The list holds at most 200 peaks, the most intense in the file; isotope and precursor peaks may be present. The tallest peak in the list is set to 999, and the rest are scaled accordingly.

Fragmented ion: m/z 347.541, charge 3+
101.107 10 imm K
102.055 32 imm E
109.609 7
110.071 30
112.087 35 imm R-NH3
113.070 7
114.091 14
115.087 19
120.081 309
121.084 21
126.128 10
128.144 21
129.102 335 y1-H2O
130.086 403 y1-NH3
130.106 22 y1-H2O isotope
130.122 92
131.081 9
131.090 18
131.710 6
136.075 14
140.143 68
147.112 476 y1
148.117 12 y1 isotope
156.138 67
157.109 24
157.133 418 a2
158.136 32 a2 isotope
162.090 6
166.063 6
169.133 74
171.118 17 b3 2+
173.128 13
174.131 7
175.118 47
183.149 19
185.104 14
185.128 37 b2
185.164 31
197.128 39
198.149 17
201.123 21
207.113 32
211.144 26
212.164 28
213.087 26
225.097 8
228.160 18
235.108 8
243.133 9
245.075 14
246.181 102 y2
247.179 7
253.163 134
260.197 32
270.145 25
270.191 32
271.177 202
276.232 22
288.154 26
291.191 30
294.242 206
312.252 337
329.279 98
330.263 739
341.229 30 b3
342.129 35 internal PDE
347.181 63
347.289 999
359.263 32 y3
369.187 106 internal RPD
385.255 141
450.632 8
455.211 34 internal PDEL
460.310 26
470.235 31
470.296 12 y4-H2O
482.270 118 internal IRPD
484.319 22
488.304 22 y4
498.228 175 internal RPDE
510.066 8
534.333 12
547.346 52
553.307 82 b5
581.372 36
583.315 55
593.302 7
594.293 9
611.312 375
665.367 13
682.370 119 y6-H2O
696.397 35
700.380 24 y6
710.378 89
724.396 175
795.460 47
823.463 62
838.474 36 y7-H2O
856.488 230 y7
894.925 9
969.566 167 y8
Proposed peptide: AIRPDELVK
Posterior probability: 0.99
Backbone bonds with an ion: 7 of 8 | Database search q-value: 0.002 | Stretches of unproven order: P4-D5

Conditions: Protein digestion was performed with trypsin. The mass spectrometer was Q Exactive. Fragment peaks have been charge-reduced to 1+ wherever their charge could be determined.